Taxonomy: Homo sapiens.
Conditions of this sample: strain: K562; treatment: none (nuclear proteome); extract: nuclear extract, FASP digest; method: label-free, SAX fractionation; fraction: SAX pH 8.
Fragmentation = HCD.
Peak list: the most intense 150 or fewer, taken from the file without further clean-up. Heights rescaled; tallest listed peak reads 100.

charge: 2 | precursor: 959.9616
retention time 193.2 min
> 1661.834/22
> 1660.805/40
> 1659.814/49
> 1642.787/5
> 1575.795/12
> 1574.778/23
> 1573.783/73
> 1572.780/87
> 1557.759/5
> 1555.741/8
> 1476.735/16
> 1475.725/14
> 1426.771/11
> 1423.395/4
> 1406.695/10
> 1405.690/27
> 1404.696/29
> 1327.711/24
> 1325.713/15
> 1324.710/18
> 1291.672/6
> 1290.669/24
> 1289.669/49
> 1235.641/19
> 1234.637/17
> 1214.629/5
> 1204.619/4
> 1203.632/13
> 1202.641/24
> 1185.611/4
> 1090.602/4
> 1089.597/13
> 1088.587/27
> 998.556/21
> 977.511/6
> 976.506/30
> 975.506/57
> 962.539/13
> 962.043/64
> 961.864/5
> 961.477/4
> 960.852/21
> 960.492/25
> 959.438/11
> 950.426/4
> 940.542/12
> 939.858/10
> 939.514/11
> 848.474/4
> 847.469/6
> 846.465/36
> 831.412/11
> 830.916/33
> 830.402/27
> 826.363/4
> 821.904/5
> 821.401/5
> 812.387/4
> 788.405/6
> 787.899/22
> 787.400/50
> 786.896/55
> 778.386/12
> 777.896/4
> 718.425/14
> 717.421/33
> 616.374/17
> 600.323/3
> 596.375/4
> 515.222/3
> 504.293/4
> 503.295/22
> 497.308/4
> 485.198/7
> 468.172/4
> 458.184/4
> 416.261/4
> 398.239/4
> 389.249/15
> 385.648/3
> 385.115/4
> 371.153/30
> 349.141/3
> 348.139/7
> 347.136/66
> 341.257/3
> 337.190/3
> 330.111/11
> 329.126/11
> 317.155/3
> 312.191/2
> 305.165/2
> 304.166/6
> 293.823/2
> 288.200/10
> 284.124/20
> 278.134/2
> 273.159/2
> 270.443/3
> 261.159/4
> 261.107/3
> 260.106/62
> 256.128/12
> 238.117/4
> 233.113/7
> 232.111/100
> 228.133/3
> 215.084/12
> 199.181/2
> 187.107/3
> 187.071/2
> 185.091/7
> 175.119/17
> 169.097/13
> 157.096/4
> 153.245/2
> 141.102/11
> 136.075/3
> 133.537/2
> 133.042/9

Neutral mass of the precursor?
Neutral mass = 2 × (m/z − 1.00728) = 1917.909 Da.

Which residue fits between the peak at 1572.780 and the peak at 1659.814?
They sit 87.034 apart, and that matches serine (S) (residue mass 87.032).

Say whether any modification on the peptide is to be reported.
Yes, the peptide is modified: carbamidomethylation on C1.

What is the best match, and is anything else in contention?
C[+57.0215]VSPADSNLEETLNTLR
Confidence: 99%

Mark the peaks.
133.04: a1, 141.10: internal PA-CO, 157.10: internal SP-CO, 169.10: internal PA, 175.12: y1, 185.09: internal SP, 187.07: internal AD, 187.11: internal VS, 228.13: internal NL, 232.11: a2, 233.11: a2 isotope, 238.12: internal SPA-H2O, 256.13: internal SPA, 260.11: b2, 261.11: b2 isotope, 284.12: internal PAD, 288.20: y2, 329.13: b3-H2O, 347.14: b3, 348.14: b3 isotope, 349.14: b3 2nd isotope, 371.15: internal SPAD, 389.25: y3, 485.20: internal PADSN, 503.30: y4, 515.22: b5, 616.37: y5, 717.42: y6, 718.43: y6 isotope, 777.90: y14-H2O^2+, 778.39: y14-NH3^2+, 786.90: y14^2+, 787.40: y14^2+ isotope, 787.90: y14^2+ 2nd isotope, 788.41: y14^2+ 3rd isotope, 821.40: y15-H2O^2+, 821.90: y15-H2O^2+ isotope, 830.40: y15^2+, 846.47: y7, 847.47: y7 isotope, 848.47: y7 2nd isotope, 975.51: y8, 976.51: y8 isotope, 977.51: y8 2nd isotope, 1088.59: y9, 1089.60: y9 isotope, 1090.60: y9 2nd isotope, 1185.61: y10-NH3, 1202.64: y10, 1289.67: y11, 1290.67: y11 isotope, 1291.67: y11 2nd isotope, 1404.70: y12, 1405.69: y12 isotope, 1406.70: y12 2nd isotope, 1475.73: y13, 1476.74: y13 isotope, 1555.74: y14-NH3, 1572.78: y14, 1573.78: y14 isotope, 1574.78: y14 2nd isotope, 1575.80: y14 3rd isotope, 1642.79: y15-NH3, 1659.81: y15, 1660.81: y15 isotope

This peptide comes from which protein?
Chromosome-associated kinesin KIF4A (KIF4A, O95239), residues 312 to 328.

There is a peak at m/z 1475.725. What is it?
The ion at m/z 1475.725 is y13, corresponding to the last 13 residues (ADSNLEETLNTLR), charge 1+.

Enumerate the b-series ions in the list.
b2, b3 and b5.

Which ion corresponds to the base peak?
m/z 232.111 represents a2, namely the first 2 residues (CV), charge 1+, minus CO.